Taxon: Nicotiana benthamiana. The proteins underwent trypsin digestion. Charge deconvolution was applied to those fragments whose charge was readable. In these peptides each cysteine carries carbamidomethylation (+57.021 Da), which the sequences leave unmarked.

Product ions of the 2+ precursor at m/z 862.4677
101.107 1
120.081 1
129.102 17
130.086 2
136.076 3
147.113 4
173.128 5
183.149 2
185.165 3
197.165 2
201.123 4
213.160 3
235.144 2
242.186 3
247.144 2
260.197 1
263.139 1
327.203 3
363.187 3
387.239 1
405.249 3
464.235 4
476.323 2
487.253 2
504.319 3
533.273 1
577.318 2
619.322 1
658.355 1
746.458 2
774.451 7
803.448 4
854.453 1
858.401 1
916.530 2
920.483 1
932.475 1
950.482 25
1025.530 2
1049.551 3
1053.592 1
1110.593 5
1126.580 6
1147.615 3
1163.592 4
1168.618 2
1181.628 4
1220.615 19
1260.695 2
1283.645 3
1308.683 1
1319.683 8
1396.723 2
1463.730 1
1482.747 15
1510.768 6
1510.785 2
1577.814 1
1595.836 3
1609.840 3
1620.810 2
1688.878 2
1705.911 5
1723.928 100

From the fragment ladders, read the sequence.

Precursor neutral mass is 1722.921 Da (m/z 862.4677, charge state 2+).

y ions in order from the C-terminus, measured from water plus a proton (19.018):
y1 147.113: +128.095 = K
y3 363.187: +216.074 = a gap, perhaps D + T, or E + S
y4 464.235: +101.048 = T
y5 577.318: +113.083 = L/I
y(n) 950.482: +373.164 = a gap, left open
y(n) 1049.551: +99.069 = V
y(n) 1163.592: +114.041 = N
y(n) 1220.615: +57.023 = G
y(n) 1319.683: +99.068 = V
y(n) 1482.747: +163.064 = Y
y(n) 1595.836: +113.089 = L/I
MH+ - last y ion: 128.09 = K

b ladder, starting at 1.007 for a proton, read from the N-terminus:
b2 242.186: +241.179 = a gap, perhaps K + L/I
b3 405.249: +163.063 = Y
b4 504.319: +99.070 = V
b(n) 774.451: +270.132 = a gap, perhaps N + R
b(n) 1147.615: +373.164 = a gap, left open
b(n) 1260.695: +113.080 = L/I
b(n) 1577.814: +317.119 = a gap, perhaps M + W
MH+ less water exceeds the last b ion by 128.10, corresponding to K

Together the steps give KLYVGNV<373.164>LT<216.074>K, with each open stretch written as its mass. L stands for leucine or isoleucine, which have the same mass.

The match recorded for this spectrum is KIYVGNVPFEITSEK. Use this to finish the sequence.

373.164: PFE, 373.164 by calculation
216.074: SE, 216.075 by calculation
Calculated mass 1722.919 Da; observed 1722.921 Da.

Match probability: 99%
Ion assignments: {"101.107": "a1", "120.081": "Imm-F", "129.102": "y1-H2O", "130.086": "y1-NH3", "136.076": "Imm-Y", "147.113": "y1", "242.186": "b2", "363.187": "y3", "387.239": "b3-H2O", "405.249": "b3", "464.235": "y4", "476.323": "a4", "487.253": "internal PFEI", "504.319": "b4", "577.318": "y5", "658.355": "b6-NH3", "746.458": "a7", "774.451": "b7", "932.475": "y8-H2O", "950.482": "y8", "1049.551": "y9", "1147.615": "b10", "1163.592": "y10", "1220.615": "y11", "1260.695": "b11", "1319.683": "y12", "1482.747": "y13", "1577.814": "b14", "1595.836": "y14", "1723.928": "precursor"}